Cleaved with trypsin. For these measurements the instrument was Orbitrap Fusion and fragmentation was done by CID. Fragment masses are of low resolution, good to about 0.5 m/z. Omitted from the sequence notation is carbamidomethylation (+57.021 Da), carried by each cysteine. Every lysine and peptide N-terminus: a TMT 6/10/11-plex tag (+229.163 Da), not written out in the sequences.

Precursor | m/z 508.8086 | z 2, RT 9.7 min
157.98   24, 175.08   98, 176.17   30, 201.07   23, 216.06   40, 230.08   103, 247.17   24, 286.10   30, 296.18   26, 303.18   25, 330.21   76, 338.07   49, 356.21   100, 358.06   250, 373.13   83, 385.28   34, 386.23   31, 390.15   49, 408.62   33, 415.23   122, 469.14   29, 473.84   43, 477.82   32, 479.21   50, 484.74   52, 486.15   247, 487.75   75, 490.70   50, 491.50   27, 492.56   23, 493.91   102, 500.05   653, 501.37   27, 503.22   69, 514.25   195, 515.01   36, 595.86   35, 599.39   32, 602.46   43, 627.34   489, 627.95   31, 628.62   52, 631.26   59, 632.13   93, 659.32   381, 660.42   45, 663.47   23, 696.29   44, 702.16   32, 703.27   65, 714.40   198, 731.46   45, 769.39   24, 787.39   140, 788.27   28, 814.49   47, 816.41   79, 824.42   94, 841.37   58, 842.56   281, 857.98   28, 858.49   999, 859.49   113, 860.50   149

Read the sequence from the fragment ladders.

Precursor record: m/z 508.8086 | charge 2+ | neutral mass 1015.603 Da.

y ladder (C-terminus first), start = water + proton (19.018):
y1 175.08: +156.06 = R
y2 303.18: +128.10 = Q
y3 390.15: +86.97 = S
y4 503.22: +113.07 = L/I
y? 659.32: +156.10 = maybe R, or G + V; order not shown
Step from the final y ion to the whole peptide (MH+): 357.29 = Q with the terminal +229.16

From the N-terminus, the b series, with one proton (1.007) as its origin:
b1 358.06: +357.05 = Q with the terminal +229.16
b2 415.23: +57.17 = G
b3 514.25: +99.02 = V
b4 627.34: +113.09 = L/I
b5 714.40: +87.06 = S
b6 842.56: +128.16 = Q
End of the b ladder to MH+ - H2O: 156.04 = R

For the matched peptide, QGVISQR, the calculated mass is 1015.598 Da. Note that the steps do not separate L from I.

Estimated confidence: very strong
Fragment ions: 175.08 = y_1, 286.10 = y_2-NH3, 303.18 = y_2, 358.06 = b_1, 373.13 = y_3-NH3, 390.15 = y_3, 415.23 = b_2, 486.15 = a_3 or y_4-NH3, 500.05 = parent-H2O^2+, 503.22 = y_4, 514.25 = b_3, 599.39 = a_4, 627.34 = b_4, 659.32 = y_6, 660.42 = y_6 iso1, 696.29 = b_5-H2O, 714.40 = b_5, 814.49 = a_6, 824.42 = b_6-H2O, 842.56 = b_6